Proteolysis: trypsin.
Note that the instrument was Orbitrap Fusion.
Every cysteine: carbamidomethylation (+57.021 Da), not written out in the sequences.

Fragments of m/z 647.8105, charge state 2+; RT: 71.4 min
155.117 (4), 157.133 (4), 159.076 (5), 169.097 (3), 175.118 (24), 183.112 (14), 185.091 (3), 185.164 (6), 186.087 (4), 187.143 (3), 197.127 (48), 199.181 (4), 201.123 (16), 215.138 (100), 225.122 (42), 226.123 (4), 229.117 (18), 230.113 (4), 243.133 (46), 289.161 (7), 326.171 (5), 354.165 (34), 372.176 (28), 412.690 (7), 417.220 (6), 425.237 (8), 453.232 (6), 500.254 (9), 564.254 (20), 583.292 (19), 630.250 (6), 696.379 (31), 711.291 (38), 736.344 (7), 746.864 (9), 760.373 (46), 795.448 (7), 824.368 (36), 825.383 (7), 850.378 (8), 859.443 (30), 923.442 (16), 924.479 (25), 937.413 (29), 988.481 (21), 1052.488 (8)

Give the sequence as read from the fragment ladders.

Since the precursor at m/z 647.8105 has charge 2+, its neutral mass is 1293.606 Da.

We read the y series from the C-terminus, starting from water plus a proton (19.018):
y1 175.118: +156.100 = R
y2 289.161: +114.043 = N
y3 417.220: +128.059 = Q
y4 564.254: +147.034 = M(+15.99)
y5 711.291: +147.037 = M(+15.99)
y6 824.368: +113.077 = L/I
y7 923.442: +99.074 = V
y8 1052.488: +129.046 = E
Delta mass, final y ion to intact peptide (MH+): 242.13 = maybe E + L/I, or K + N; order not shown

b series read N-terminus first; origin at a proton (1.007):
b2 243.133: +242.126 = maybe E + L/I, or K + N; order not shown
b3 372.176: +129.043 = E

Result: (242.126 Da)EVLM[Oxidation]M[Oxidation]QNR, incomplete where a mass is shown. Mass does not tell L from I, so L stands for either.

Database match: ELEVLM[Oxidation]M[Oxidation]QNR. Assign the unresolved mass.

242.126: EL, 242.127 by calculation
Whole peptide: calculated 1293.606 Da, measured 1293.606.

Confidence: confident
Marked peaks: 175.118 y_1+; 289.161 y_2+; 417.220 y_3+; 564.254 y_4+; 711.291 y_5+; 824.368 y_6+; 412.690 y_6++; 923.442 y_7+; 1052.488 y_8+; 583.292 y_9++; 243.133 b_2+; 372.176 b_3+; 500.254 y_4-CH4SO+; 760.373 y_6-CH4SO+; 859.443 y_7-CH4SO+; 988.481 y_8-CH4SO+; 225.122 b_2-H2O+; 354.165 b_3-H2O+; 453.232 b_4-H2O+; 215.138 a_2+; 201.123 int. EV-CO; 229.117 int. EV